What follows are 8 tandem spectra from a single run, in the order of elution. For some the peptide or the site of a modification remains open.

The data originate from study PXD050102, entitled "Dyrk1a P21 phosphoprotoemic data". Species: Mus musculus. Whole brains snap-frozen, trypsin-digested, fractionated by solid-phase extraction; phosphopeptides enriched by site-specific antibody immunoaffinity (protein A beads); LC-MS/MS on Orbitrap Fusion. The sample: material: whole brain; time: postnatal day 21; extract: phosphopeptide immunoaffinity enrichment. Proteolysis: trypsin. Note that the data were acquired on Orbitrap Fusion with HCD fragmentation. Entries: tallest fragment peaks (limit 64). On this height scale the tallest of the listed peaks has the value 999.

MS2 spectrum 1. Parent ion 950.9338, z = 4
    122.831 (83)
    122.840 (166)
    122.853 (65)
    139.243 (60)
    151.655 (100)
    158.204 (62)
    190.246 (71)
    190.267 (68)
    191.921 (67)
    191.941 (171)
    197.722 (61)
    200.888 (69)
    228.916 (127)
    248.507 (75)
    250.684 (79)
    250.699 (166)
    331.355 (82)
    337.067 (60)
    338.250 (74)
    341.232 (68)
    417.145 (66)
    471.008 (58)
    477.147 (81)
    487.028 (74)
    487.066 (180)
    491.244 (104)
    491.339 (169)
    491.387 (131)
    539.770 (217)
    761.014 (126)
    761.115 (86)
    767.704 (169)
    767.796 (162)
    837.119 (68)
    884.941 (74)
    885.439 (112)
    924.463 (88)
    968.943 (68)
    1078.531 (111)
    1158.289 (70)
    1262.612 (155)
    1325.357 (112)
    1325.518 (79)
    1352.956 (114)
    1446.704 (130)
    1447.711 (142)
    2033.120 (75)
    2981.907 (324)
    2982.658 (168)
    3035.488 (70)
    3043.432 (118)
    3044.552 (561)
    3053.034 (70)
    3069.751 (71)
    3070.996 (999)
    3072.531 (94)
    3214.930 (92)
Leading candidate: (tmtpro)-DSDM(ox)AS(ph)HIQQPGGHGNPGPAPSPSPGPGPGPGASER - 35%; else (tmtpro)-DS(ph)DM(ox)ASHIQQPGGHGNPGPAPSPSPGPGPGPGASER - 25%
The site of the modification is ambiguous.
Measured neutral mass: 3799.706 Da
Peak annotations for the leading candidate:
ion	m/z
y11^2	491.244
y12^2	539.770
y20^2	884.941
y20^2+i	885.439
y10	924.463
y12	1078.531
y14	1262.612
y16	1446.704
y16+i	1447.711

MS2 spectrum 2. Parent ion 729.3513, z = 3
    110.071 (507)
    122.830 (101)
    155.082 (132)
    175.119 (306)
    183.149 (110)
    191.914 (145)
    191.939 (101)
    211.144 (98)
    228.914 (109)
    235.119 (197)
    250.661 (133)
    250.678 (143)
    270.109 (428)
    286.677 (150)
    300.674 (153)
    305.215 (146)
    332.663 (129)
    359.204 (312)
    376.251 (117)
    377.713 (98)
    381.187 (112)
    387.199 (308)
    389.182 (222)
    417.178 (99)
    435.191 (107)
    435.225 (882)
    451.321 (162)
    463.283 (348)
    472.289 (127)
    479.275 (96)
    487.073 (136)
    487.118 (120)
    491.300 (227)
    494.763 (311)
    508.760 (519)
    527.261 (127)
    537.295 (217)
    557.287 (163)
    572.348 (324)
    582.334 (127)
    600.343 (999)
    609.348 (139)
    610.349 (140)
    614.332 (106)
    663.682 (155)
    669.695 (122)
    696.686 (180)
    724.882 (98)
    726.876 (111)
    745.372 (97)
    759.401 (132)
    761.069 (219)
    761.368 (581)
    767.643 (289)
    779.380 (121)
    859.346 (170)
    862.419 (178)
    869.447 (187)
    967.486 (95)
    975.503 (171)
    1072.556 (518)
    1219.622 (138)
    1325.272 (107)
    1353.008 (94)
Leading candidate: (tmtpro)-ASHPGDFPLTPHAS(ph)PDR - 99%
Error: +1.9 ppm
Intensity explained: 63%
Measured neutral mass: 2185.032 Da
Peak annotations:
ion	m/z
immonium H	110.071
int PG	155.082
y1	175.119
int PL-CO	183.149
int PL	211.144
int HP	235.119
int PGD	270.109
b3^2	300.674
tag ion	305.215
y6-H3PO4^2	332.663
b1	376.251
b5^2	377.713
y7-H3PO4^2	381.187
y3	387.199
int PGDF	417.178
b6^2	435.225
b2	463.283
b7^2	508.760
y5-H3PO4	527.261
b8^2	557.287
a3	572.348
b3-H2O	582.334
b3	600.343
precursor-H3PO4^3	696.686
y7-H3PO4	761.368
y7	859.346
y8-H3PO4	862.419
b6	869.447
y9-H3PO4	975.503
y10-H3PO4	1072.556
y11-H3PO4	1219.622

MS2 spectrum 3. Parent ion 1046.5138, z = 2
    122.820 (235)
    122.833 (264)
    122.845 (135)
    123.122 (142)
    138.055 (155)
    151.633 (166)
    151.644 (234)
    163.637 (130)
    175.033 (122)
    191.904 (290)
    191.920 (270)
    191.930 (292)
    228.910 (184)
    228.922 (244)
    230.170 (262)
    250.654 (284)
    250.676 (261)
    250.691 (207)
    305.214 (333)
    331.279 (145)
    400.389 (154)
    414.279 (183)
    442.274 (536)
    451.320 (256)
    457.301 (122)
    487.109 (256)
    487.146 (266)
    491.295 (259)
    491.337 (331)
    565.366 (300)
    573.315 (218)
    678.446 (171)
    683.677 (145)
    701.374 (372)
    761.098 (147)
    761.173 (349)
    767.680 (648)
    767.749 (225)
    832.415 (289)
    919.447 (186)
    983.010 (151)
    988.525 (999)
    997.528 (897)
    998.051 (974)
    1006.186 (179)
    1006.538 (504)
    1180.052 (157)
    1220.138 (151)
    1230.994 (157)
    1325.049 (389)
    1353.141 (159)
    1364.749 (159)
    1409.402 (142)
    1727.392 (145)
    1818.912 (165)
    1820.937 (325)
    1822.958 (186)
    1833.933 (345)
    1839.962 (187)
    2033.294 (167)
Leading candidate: (tmtpro)-HMQMSS(ph)QEALNK(tmtpro) - 90%; else (tmtpro)-HMQMS(ph)SQEALNK(tmtpro) - 10%
The site of the modification is ambiguous.
Error: -0.4 ppm
Intensity explained: 23%
Measured neutral mass: 2091.013 Da
Peak annotations for the leading candidate:
ion	m/z
tag ion	305.214
a1	414.279
b1	442.274
y1	451.320
y2	565.366
b2	573.315
y3	678.446
b3	701.374
b4	832.415
b5	919.447
precursor-H3PO4^2	997.528

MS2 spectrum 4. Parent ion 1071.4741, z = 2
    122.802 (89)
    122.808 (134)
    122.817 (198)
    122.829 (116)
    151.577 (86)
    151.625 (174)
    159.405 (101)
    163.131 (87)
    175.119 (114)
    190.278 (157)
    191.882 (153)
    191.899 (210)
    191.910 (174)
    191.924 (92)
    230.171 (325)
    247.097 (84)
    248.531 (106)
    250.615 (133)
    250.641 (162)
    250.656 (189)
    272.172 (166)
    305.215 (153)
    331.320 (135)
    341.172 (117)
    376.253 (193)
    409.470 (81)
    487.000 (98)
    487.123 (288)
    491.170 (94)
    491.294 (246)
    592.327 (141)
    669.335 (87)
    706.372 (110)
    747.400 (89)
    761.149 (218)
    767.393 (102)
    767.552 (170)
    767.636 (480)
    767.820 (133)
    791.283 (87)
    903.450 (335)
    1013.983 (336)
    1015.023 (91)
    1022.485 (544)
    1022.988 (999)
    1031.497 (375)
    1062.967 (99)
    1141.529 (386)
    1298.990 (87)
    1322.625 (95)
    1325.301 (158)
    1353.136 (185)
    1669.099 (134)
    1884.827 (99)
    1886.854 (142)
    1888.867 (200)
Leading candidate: (tmtpro)-ASENQS(ph)PSSSNYFSPR - 90%
Error: -2.4 ppm
Intensity explained: 32%
Measured neutral mass: 2140.934 Da
Peak annotations:
ion	m/z
y1	175.119
y2	272.172
tag ion	305.215
b1	376.253
b3	592.327
y5	669.335
b4	706.372
b6-H3PO4	903.450
precursor-H3PO4^2	1022.485
precursor-H3PO4^2+i	1022.988
precursor-NH3^2	1062.967
y10	1141.529

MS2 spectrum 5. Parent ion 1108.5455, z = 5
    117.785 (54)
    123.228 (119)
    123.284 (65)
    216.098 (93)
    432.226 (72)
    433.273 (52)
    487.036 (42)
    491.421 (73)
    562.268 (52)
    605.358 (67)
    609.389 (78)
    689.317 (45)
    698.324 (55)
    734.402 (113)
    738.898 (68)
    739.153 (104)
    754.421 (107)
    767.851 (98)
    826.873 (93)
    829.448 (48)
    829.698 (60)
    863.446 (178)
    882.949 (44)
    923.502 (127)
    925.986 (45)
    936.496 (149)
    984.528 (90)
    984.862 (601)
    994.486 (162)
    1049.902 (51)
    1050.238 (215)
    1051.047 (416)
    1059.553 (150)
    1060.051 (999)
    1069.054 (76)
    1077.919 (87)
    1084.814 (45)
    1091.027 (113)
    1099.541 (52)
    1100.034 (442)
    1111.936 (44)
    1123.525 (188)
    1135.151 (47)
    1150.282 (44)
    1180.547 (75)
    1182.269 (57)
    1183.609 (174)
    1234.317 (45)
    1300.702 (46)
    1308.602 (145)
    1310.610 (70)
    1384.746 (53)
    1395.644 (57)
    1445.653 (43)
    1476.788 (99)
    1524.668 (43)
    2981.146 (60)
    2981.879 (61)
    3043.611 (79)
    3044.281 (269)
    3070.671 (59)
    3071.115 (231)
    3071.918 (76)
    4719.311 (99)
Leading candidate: (tmtpro)-QTAEEMEGQSQEADGVNTT(ph)PVPSPASEDK(tmtpro)AEVHK(tmtpro)DEDSAK(tmtpro) - 60%; else (tmtpro)-QTAEEMEGQSQEADGVNT(ph)TPVPSPASEDK(tmtpro)AEVHK(tmtpro)DEDSAK(tmtpro) - 15%; else (tmtpro)-QTAEEMEGQSQEADGVNTTPVPS(ph)PASEDK(tmtpro)AEVHK(tmtpro)DEDSAK(tmtpro) - 15%
The site of the modification is ambiguous.
Measured neutral mass: 5537.691 Da
Peak annotations for the leading candidate:
ion	m/z
b1	433.273
b3	605.358
y3	609.389
b4	734.402
b5	863.446
y17^3	923.502
y19^3	984.862
b6	994.486
y21^3	1050.238
b7	1123.525
y12^2	1135.151
b8	1180.547
y24^3	1182.269
y15^2	1300.702
b9	1308.602
y17^2	1384.746
b10	1395.644
y19^2	1476.788

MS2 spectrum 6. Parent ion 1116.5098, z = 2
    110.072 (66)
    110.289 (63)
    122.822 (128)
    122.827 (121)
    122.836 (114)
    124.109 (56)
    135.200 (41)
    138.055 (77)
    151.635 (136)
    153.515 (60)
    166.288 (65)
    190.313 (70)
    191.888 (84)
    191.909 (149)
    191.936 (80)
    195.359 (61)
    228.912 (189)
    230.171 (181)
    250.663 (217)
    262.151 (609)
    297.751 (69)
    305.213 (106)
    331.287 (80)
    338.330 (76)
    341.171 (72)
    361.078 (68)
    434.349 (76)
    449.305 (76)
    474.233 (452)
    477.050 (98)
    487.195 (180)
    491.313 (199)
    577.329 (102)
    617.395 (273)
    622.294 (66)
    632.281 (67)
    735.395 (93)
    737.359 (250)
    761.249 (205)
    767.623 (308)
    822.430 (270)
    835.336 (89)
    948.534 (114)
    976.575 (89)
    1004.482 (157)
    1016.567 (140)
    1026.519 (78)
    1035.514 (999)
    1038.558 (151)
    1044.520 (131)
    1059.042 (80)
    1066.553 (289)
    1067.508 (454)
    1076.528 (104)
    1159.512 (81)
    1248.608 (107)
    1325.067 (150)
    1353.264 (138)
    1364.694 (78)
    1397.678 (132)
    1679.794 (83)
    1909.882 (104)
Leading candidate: (tmtpro)-GSQGTSPFPM(ox)SPPS(ph)PDSR - 90%
Error: +7.2 ppm
Intensity explained: 32%
Measured neutral mass: 2231.005 Da
Peak annotations:
ion	m/z
y2	262.151
tag ion	305.213
y4	474.233
b3	577.329
b5	735.395
y7-H3PO4	737.359
b6	822.430
y7	835.336
a8	1038.558
b8	1066.553
precursor-H3PO4^2	1067.508
b11	1397.678

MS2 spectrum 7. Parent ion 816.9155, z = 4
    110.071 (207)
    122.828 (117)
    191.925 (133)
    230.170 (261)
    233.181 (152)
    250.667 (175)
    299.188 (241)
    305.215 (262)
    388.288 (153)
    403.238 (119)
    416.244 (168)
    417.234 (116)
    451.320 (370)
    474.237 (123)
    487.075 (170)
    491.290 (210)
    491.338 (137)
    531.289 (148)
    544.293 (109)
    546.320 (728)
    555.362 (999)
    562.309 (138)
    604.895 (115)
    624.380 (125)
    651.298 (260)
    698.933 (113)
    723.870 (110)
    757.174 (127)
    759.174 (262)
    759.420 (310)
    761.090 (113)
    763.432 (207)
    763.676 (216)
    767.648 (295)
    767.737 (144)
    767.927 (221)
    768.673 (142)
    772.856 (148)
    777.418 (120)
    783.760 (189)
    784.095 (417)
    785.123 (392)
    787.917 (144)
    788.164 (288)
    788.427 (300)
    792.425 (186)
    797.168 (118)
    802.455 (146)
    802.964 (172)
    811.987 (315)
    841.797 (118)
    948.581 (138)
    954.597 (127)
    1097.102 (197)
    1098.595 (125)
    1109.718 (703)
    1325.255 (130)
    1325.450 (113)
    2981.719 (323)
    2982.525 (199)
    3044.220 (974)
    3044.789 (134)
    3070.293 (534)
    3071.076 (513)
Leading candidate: (tmtpro)-ATS(ph)PPHLDGTS(ph)NPESTVPEK(tmtpro)K(tmtpro) - 50%; else (tmtpro)-ATS(ph)PPHLDGT(ph)SNPESTVPEK(tmtpro)K(tmtpro) - 25%; else (tmtpro)-ATSPPHLDGT(ph)S(ph)NPESTVPEK(tmtpro)K(tmtpro) - 5%
The site of the modification is ambiguous.
Measured neutral mass: 3263.633 Da
Peak annotations for the leading candidate:
ion	m/z
immonium H	110.071
tag ion	305.215
y1	451.320
b3-H3PO4	546.320
y4^2	555.362
y5^2	604.895
y7^2	698.933
b12-H3PO4^2	772.856
precursor-H3PO4^4	792.425
y9^2	811.987
y4	1109.718

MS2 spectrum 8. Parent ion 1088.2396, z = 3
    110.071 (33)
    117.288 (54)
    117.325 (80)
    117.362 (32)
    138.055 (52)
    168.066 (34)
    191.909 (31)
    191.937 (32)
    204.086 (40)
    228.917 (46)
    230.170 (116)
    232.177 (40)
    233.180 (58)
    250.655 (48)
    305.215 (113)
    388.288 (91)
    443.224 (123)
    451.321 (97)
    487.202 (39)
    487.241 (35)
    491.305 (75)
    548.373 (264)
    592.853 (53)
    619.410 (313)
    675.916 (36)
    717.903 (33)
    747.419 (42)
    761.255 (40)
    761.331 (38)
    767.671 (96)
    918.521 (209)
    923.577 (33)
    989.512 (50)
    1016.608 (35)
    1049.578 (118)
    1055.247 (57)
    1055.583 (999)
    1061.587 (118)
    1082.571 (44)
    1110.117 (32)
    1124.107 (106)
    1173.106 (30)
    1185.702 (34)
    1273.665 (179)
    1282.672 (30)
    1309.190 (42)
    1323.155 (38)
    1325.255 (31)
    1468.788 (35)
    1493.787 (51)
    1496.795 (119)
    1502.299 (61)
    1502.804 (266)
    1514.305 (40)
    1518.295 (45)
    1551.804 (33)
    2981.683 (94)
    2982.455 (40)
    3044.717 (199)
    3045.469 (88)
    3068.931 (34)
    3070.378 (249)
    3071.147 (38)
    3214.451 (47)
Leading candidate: (tmtpro)-AELELRVS(ph)ENEEEK(tmtpro)PSDAPK(tmtpro) - 90%
Error: +0.6 ppm
Intensity explained: 45%
Measured neutral mass: 3261.697 Da
Peak annotations:
ion	m/z
tag ion	305.215
y1	451.321
y2	548.373
b8-H3PO4^2	592.853
y3	619.410
y7^2	675.916
b4	747.419
y6	918.521
b6	1016.608
precursor-H3PO4^3	1055.583
precursor-NH3^3	1082.571
b14-H3PO4^2	1124.107
b14^2	1173.106
b17-H3PO4^2	1273.665
b8	1282.672
b18-H3PO4^2	1309.190